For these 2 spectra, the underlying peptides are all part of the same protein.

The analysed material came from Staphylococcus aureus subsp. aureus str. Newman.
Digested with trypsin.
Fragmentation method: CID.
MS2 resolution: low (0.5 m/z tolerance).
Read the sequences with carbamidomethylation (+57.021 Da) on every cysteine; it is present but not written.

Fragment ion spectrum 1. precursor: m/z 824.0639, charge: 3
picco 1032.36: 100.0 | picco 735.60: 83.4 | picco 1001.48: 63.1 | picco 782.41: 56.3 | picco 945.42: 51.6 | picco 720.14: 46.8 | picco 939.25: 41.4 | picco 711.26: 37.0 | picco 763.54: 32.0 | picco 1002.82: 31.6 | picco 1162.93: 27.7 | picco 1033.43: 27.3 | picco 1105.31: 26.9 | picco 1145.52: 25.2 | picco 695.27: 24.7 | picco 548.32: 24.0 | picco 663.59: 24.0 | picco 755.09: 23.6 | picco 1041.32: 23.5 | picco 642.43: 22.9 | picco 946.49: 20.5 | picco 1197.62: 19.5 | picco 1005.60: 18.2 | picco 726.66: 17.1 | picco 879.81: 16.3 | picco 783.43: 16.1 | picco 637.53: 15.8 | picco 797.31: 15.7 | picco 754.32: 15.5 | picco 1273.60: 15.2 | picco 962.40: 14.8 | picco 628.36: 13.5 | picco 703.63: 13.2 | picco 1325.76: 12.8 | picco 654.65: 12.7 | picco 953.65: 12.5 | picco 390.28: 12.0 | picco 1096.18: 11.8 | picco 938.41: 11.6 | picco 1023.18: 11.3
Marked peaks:
390.28	y(3)
548.32	y(5)
628.36	y(11)-18^2+
637.53	y(11)^2+
642.43	b(6)
663.59	b(12)^2+
695.27	y(6)
720.14	b(13)^2+
735.60	y(13)^2+
754.32	b(7)-17 or b(14)-18^2+
763.54	b(14)^2+
782.41	y(7)
783.43	y(7) 13C
945.42	y(8)
946.49	y(8) 13C
962.40	b(17)^2+ or y(17)-18^2+
1001.48	b(9)
1005.60	b(18)^2+
1032.36	y(9)
1033.43	y(9) 13C
1041.32	b(19)^2+
1096.18	b(20)-18^2+
1105.31	b(20)^2+
1145.52	y(10)
1197.62	b(11)
1273.60	y(11)
1325.76	b(12)
Top candidate: KNTQGIETEPVQLSYSM[Oxidation]SAQDK, probability 99%

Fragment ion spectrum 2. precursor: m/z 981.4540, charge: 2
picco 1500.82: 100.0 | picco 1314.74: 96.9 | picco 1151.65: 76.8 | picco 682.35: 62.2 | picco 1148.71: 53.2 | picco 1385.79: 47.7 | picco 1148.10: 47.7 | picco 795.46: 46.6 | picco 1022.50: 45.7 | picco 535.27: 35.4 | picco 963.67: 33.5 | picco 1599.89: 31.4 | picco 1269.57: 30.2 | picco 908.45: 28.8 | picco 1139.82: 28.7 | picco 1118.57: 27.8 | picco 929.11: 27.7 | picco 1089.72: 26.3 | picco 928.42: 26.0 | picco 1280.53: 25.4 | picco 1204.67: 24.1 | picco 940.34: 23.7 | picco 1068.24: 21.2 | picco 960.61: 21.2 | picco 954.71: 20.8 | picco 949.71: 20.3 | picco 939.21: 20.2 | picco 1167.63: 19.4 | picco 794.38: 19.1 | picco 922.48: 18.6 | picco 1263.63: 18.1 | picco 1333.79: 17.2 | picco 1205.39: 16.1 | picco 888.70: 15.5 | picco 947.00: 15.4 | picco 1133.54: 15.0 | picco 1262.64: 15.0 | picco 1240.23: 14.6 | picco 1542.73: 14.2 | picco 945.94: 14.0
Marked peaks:
535.27	y(4)
682.35	y(5)
794.38	b(7)-17
795.46	y(6)
908.45	y(7)
922.48	b(8)-18
940.34	b(8)
1022.50	y(8)
1133.54	y(9)-18
1151.65	y(9)
1167.63	b(10)
1262.64	b(11)-18
1263.63	b(11)-17
1280.53	b(11)
1314.74	y(10)
1385.79	y(11)
1500.82	y(12)
1542.73	b(13)
1599.89	y(13)
Top candidate: M[Oxidation]NTVDAYENLLFDCLK, probability 99%

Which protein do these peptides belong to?
Glucose-6-phosphate 1-dehydrogenase (zwf, A0A0H3KGM7).

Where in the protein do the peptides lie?
KNTQGIETEPVQLSYSMSAQDK (395-416), MNTVDAYENLLFDCLK (417-432).

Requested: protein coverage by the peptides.
Coverage 8% (38/494 residues).